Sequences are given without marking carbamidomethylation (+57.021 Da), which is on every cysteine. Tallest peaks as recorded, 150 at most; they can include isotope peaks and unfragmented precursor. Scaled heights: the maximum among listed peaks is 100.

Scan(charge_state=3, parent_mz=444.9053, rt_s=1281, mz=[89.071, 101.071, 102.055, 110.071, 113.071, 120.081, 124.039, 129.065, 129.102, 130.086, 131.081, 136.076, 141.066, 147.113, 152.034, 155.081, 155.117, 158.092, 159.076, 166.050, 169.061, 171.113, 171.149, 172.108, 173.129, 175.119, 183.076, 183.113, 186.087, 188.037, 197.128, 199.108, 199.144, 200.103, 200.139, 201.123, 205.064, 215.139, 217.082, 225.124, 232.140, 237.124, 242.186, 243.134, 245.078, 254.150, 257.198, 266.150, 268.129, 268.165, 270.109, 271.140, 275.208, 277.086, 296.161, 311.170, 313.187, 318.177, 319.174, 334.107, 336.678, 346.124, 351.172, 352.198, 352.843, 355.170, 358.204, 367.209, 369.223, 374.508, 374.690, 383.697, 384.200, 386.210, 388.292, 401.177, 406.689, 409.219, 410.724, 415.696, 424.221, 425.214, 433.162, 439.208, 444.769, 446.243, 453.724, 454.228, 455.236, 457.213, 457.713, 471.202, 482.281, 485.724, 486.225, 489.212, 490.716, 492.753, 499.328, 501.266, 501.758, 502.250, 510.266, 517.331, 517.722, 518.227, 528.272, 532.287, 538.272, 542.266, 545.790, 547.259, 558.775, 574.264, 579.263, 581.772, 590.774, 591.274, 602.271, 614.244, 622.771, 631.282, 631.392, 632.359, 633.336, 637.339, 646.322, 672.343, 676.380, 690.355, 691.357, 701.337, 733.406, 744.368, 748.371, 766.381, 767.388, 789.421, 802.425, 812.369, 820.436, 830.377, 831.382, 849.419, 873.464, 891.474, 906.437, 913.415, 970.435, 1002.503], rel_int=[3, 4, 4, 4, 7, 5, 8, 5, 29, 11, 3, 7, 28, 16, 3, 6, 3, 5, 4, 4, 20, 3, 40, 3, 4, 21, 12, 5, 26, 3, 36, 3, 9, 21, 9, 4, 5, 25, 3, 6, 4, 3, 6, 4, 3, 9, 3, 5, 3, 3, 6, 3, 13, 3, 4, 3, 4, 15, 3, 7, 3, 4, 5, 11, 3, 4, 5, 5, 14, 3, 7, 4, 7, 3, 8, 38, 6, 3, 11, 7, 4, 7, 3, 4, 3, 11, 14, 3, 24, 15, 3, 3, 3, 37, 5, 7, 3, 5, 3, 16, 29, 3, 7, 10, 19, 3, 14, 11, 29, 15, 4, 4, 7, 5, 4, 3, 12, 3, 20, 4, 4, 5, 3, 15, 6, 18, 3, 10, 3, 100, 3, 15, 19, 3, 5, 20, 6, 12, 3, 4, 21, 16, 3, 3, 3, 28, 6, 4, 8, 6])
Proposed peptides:
#1 ELAQASTDELKK (99%)
Modified residues: none; Chemical formula: C56H97N15O22; Calculated monoisotopic mass: 1331.6933 Da; Intensity explained: 24%; Residues whose order the peaks leave open: E1-L2
Annotated peaks: 147.11 (y1) | 275.21 (y2) | 388.29 (y3) | 517.33 (y4) | 632.36 (y5) | 733.41 (y6) | 367.21 (y6(2+)) | 820.44 (y7) | 410.72 (y7(2+)) | 891.47 (y8) | 510.27 (y9(2+)) | 545.79 (y10(2+)) | 243.13 (b2) | 701.34 (b7) | 129.10 (y1-H2O) | 130.09 (y1-NH3) | 257.20 (y2-H2O) | 499.33 (y4-H2O) | 358.20 (y6-H2O(2+)) | 802.43 (y7-H2O) | 873.46 (y8-H2O) | 1002.50 (y9-NH3) | 501.27 (y9-H2O(2+)) | 501.76 (y9-NH3(2+)) | 225.12 (b2-H2O) | 296.16 (b3-H2O) | 424.22 (b4-H2O) | 102.06 (a1) | 215.14 (a2) | 271.14 (AQA internal) | 313.19 (LAQ internal) | 346.12 (TDE internal) | 101.07 (Imm-Q)

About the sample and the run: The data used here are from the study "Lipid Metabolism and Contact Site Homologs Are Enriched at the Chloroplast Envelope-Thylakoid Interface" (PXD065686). The material is from Lathyrus oleraceus. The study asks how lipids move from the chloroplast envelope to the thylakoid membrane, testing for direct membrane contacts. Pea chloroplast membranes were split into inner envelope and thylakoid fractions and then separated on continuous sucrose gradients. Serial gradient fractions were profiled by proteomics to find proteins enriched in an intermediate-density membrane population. Recorded for this sample: material: chloroplast membrane fraction; extract: sucrose gradient membrane fraction, in-gel tryptic digest. The digesting enzyme was trypsin. The data come from Orbitrap Eclipse.